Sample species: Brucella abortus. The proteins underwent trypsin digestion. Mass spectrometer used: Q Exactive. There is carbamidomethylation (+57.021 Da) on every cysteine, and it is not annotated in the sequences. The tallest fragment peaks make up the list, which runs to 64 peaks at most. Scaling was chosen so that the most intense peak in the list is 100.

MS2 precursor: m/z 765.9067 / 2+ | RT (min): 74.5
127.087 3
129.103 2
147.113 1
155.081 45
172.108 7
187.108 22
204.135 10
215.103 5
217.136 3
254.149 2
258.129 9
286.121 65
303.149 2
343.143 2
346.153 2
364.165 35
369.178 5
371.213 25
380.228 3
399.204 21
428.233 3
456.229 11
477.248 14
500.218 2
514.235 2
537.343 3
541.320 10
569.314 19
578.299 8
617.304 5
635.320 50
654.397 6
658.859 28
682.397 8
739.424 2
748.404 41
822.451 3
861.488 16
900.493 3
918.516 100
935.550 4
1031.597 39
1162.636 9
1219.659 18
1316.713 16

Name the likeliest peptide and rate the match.
DVPGMIGLLGTICGK (confidence 0.99)

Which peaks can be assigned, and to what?
918.516: y9+ | 286.121: internal PGM | 635.320: y6+ | 155.081: internal PG | 748.404: y7+ | 1031.597: y10+ | 364.165: y3+ | 658.859: y13++ | 187.108: a2+ | 569.314: internal PGMIGL | 1219.659: y12+ | 861.488: y8+ | 1316.713: y13+ | 477.248: y4+ | 456.229: internal PGMIG | 204.135: y2+ | 1162.636: y11+ | 578.299: y5+ | 369.178: b4+ | 617.304: y6-H2O+ | 215.103: b2+ | 127.087: internal PG-CO | 900.493: y9-H2O+ | 500.218: b5+ | 129.103: y1-H2O+ | 254.149: internal VPG | 346.153: y3-H2O+ | 147.113: y1+

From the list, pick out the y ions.
y1, y2, y3, y4, y5, y6, y7, y8, y9, y10, y11, y12 and y13.

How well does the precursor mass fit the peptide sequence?
The computed m/z is 765.9046; the error is therefore +2.8 ppm.

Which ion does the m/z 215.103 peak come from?
m/z 215.103 corresponds to b2+, i.e. the first 2 residues (DV), charge 1+.